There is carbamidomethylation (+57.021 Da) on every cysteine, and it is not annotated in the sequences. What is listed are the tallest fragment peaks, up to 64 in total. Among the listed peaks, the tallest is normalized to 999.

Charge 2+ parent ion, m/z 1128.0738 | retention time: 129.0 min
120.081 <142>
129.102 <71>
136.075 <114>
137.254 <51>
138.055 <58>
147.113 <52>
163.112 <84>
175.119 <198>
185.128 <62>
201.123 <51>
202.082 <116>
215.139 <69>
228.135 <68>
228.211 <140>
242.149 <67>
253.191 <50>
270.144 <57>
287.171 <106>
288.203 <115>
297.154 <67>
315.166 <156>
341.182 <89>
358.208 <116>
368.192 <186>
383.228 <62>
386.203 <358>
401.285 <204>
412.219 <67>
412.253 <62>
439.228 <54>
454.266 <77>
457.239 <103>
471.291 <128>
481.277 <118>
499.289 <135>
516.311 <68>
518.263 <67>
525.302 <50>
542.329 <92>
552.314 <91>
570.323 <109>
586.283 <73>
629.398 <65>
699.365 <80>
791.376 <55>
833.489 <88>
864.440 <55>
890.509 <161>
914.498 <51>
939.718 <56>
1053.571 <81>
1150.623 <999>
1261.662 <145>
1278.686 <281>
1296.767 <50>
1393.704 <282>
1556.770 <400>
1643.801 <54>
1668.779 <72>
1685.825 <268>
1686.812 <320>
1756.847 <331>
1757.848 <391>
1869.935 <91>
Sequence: SGGLALAEYDQPYGGFLDILR
Reliability: confident
Other candidates: none found
Modifications: none
Formula: C103H155N25O32
Precursor error: +2.7 ppm
Matched intensity: 76%
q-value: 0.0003
From protein: Cyclin-G-associated kinase (GAK, O14976)
Specificity: one end was not made by the enzyme
Residues whose order the peaks leave open: S1-G3, G15-F16
Interpreted peaks: 120.081 immonium F; 136.075 immonium Y; 175.119 y1; 185.128 int LA; 202.082 b3; 228.135 int GGL; 242.149 int GLA; 287.171 a4; 288.203 y2; 297.154 b4-H2O; 315.166 b4; 358.208 a5; 368.192 b5-H2O; 386.203 b5; 401.285 y3; 471.291 a6; 481.277 b6-H2O; 499.289 b6; 516.311 y4; 542.329 a7; 552.314 b7-H2O; 570.323 b7; 629.398 y5; 699.365 b8; 833.489 y7; 890.509 y8; 1053.571 y9; 1150.623 y10; 1261.662 y11-NH3; 1278.686 y11; 1393.704 y12; 1556.770 y13; 1668.779 y14-NH3; 1685.825 y14; 1756.847 y15; 1757.848 y15 iso1; 1869.935 y16

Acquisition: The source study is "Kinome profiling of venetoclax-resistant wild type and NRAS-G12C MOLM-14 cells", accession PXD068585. Sample origin: Homo sapiens. Experimental condition: strain: MOLM-14; material: cells; genotype: NRAS G12C; extract: multiplexed kinase inhibitor bead enrichment. Protein digestion was performed with trypsin. How were the spectra acquired? On Q Exactive HF, using HCD.